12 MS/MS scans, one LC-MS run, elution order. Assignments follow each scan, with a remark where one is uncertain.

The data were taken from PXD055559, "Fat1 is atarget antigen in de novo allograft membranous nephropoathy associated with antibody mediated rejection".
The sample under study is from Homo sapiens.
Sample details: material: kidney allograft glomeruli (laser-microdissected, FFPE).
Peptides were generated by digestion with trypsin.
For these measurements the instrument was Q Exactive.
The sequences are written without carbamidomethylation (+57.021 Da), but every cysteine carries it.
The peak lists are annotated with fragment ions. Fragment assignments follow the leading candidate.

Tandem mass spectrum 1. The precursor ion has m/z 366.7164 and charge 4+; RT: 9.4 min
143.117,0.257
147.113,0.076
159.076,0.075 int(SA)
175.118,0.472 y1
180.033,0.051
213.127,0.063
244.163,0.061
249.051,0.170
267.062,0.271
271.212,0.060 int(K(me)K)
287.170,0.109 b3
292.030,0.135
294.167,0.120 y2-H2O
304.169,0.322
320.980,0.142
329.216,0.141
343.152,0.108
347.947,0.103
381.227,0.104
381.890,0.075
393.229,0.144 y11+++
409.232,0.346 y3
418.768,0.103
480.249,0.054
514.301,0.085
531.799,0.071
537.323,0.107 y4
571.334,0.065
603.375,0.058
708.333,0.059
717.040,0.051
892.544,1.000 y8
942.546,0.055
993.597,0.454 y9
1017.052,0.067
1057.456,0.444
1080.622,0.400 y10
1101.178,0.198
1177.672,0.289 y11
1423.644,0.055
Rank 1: KSAPSTGGVK(me)KPHR
Probability correct: 80%
Also possible: none in contention

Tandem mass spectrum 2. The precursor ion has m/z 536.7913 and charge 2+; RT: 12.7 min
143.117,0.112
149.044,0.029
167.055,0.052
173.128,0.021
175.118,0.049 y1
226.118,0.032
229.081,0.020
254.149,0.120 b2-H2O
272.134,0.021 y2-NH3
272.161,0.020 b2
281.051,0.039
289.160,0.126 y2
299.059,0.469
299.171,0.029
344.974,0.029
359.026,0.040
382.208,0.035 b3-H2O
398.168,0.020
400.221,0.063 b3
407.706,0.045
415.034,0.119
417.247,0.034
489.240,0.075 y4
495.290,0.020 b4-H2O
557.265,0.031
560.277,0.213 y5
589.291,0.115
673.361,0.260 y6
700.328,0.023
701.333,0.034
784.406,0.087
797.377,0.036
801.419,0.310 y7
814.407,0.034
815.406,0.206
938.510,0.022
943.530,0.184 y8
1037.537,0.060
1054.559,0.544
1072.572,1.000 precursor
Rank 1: EK(me)QLAAENR
Probability correct: 85%
Also possible: E(me)KQLAAENR (5%)
Too few site-determining ions to place the modification firmly.

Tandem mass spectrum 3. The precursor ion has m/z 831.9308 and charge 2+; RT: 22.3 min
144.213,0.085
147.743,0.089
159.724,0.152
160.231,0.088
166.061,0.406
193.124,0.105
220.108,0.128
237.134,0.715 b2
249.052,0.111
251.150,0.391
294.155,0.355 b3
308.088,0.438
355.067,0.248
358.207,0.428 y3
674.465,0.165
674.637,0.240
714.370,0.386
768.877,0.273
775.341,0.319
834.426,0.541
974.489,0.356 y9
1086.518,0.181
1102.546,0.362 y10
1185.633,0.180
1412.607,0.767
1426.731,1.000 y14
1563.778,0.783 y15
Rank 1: VHGPGIQSGTTNK(fo)PNK
Probability correct: 35%
Also possible: none in contention

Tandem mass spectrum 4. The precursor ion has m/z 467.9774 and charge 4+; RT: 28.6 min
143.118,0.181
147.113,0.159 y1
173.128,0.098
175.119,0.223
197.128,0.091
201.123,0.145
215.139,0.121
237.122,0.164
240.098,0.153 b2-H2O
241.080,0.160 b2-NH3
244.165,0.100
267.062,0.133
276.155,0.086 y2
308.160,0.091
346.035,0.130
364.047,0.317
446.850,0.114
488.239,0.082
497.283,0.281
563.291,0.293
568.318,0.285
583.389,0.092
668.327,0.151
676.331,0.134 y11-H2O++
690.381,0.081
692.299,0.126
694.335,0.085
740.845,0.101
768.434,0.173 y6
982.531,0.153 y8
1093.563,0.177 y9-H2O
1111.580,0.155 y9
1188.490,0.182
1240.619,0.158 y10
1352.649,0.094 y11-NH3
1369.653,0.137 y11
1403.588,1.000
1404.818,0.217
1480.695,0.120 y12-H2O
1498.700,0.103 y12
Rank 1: EQLEEEEE(me)AKHNLEK
Probability correct: 45%
Also possible: EQLEEEEEAK(me)HNLEK (30%); EQLEEEE(me)EAKHNLEK (10%)
Too few site-determining ions to place the modification firmly.

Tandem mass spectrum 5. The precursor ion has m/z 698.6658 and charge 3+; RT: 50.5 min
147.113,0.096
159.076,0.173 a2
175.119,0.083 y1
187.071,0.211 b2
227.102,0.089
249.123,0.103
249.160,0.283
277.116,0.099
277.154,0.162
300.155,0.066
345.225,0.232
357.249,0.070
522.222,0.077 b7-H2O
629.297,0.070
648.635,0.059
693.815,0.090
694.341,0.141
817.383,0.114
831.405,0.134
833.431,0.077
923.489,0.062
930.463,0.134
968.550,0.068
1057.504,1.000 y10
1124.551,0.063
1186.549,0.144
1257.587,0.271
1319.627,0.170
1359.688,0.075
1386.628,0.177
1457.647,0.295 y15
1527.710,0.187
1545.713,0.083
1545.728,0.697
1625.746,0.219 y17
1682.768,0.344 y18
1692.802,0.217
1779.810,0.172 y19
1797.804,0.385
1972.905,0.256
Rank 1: DAGAPGAPGSQGAP(ox)GLQGMPGER
Probability correct: 15%
Also possible: DAGAPGAPGSQGAPGLQGMP(ox)GER (15%)
Too few site-determining ions to place the modification firmly.

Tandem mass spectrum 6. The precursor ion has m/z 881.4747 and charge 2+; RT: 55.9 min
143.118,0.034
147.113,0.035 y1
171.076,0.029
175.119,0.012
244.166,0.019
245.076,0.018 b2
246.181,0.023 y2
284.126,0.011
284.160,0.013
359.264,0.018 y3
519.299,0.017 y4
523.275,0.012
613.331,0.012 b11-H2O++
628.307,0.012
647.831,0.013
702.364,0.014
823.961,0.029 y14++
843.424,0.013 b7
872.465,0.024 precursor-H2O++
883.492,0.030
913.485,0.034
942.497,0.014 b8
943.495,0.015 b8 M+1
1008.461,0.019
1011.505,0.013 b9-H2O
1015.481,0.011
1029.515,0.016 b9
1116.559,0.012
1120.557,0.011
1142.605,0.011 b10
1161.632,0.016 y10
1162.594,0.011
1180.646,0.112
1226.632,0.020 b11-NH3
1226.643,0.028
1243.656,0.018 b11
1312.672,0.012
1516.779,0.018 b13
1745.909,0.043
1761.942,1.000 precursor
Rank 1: DELTK(me)NQVSLTCLVK
Probability correct: 85%
Also possible: none in contention

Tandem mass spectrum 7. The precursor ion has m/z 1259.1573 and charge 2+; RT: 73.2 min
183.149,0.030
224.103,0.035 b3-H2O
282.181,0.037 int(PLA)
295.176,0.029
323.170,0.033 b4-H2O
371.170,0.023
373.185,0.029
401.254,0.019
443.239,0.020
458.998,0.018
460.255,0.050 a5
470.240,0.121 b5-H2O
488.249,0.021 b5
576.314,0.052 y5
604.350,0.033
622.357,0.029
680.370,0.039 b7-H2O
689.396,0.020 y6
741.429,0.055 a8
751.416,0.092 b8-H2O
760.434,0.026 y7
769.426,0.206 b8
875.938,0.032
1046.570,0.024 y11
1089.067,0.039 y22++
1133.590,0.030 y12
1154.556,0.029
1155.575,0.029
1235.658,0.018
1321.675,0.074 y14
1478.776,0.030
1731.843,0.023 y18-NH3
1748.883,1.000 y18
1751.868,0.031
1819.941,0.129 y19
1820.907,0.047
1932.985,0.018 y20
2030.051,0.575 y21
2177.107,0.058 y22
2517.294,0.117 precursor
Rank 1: GPSVFPLAPSSK(fo)STSGGTAALGCLVK
Probability correct: 35%
Also possible: none in contention

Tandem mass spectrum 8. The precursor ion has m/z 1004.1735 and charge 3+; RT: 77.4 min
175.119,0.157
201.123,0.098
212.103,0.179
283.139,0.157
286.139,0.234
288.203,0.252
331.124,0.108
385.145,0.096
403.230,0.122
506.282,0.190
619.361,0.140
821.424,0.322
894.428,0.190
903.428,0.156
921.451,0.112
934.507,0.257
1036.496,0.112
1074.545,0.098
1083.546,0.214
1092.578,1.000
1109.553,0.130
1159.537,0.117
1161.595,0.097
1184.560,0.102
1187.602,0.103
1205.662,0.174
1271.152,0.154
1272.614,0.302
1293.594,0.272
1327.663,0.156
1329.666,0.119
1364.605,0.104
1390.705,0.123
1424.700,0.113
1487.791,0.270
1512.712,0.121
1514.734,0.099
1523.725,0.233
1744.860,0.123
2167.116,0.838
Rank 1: not identified

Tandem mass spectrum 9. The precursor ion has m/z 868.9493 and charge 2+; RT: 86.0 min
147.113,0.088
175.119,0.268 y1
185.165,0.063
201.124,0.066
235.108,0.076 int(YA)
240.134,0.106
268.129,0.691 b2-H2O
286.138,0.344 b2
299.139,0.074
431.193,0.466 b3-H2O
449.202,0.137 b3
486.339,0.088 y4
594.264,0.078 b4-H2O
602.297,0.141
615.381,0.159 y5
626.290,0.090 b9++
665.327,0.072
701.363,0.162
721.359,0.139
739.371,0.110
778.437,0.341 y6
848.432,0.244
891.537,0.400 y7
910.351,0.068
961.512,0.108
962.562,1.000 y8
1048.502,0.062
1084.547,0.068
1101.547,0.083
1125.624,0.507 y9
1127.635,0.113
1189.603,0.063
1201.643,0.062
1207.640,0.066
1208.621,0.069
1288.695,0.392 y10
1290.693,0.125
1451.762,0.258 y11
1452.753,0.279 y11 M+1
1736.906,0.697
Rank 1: EK(fo)YYYALYELVVR
Probability correct: 85%
Also possible: (fo)-EKYYYALYELVVR (5%)
Too few site-determining ions to place the modification firmly.

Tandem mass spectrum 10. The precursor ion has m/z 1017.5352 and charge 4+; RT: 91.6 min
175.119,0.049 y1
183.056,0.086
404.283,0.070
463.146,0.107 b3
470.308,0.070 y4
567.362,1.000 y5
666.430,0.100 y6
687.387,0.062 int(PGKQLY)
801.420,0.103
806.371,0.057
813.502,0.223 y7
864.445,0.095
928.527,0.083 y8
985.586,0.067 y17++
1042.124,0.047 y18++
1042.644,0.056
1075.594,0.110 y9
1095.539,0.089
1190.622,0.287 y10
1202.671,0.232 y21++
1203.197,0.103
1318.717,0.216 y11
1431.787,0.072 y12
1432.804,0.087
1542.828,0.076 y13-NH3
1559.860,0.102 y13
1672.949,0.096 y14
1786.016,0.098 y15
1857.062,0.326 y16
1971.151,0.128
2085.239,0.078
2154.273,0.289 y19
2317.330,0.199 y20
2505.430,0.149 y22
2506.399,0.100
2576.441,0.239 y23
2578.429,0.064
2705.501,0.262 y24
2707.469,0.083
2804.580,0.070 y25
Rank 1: W(diox)EDPGKQLYNVEATSYALLALLQLKDFDFVPPVVR
Probability correct: 85%
Also possible: none in contention

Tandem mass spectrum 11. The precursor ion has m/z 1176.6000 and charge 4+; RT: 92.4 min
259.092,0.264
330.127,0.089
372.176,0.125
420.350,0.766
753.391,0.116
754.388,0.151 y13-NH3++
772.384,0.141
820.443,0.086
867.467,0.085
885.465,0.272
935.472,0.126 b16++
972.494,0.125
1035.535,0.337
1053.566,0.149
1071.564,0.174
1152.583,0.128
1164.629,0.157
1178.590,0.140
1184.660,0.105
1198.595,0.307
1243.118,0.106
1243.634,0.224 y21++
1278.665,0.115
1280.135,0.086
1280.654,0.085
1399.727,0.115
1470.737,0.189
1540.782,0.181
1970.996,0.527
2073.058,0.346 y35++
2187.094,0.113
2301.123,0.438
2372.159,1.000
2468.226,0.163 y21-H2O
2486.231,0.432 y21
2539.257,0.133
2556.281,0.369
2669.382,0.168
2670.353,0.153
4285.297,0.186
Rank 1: ILETTTFFQRAVYLGELPHDQDVVEYIMNQPNVVPRINSR via the M+1 peak
Probability correct: 30%
Also possible: ILETTTFFQ(deam)RAVYLGELPHDQDVVEYIMNQPNVVPRINSR (5%); ILETTTFFQRAVYLGELPHDQDVVEYIMNQPN(deam)VVPRINSR (5%); ILETTTFFQRAVYLGELPHDQDVVEYIMN(deam)QPNVVPRINSR (5%)
Either deamidation, or the instrument picked a heavier isotope.

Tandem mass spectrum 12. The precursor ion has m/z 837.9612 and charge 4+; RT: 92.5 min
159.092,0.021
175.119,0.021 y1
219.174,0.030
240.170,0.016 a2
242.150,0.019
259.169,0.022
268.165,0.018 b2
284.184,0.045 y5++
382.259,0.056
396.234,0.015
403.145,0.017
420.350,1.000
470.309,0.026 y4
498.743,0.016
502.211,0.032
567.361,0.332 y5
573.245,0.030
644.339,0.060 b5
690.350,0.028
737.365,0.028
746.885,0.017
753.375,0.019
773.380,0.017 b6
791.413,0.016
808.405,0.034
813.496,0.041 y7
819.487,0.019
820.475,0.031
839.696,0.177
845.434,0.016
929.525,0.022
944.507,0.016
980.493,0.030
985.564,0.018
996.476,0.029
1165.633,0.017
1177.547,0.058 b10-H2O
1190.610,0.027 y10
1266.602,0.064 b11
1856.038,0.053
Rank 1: (+26)-QLYNVEATSYALLALLQLKDFDFVPPVVR
Probability correct: 35%
Also possible: none in contention